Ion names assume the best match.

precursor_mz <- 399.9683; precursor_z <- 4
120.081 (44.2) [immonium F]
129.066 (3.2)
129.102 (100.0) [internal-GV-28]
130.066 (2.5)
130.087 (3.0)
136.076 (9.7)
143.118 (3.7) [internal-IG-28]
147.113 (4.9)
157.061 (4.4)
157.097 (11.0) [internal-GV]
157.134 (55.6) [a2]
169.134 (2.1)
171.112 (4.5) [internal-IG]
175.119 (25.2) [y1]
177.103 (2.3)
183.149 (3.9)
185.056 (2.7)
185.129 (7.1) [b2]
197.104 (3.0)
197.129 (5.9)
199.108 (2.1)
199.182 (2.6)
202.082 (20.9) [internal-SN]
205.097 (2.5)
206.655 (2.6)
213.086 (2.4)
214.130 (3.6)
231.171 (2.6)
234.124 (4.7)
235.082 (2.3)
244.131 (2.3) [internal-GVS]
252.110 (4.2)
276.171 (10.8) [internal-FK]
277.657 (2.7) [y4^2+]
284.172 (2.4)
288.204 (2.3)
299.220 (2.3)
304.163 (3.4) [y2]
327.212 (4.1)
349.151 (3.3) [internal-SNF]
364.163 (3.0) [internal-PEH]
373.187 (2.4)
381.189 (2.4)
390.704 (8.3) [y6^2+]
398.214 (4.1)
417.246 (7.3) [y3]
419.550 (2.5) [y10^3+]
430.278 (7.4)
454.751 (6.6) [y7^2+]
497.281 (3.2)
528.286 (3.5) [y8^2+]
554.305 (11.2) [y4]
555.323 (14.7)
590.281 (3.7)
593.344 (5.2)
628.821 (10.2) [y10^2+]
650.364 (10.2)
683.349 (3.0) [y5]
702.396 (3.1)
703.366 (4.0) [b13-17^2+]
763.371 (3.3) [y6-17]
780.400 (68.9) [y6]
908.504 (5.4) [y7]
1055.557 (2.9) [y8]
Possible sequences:
  AIGVSNFKPEHLER: secure, 99%
Mods: none
Elemental formula: C71H113N21O21
Monoisotopic mass: 1595.8420 Da
Precursor mass error: +1.3 ppm
Bond coverage: 10 of 13

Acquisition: The sample comes from Streptomyces peucetius subsp. caesius. Digestion was done with trypsin. The measurements used Q Exactive HF as the mass spectrometer and HCD for fragmentation.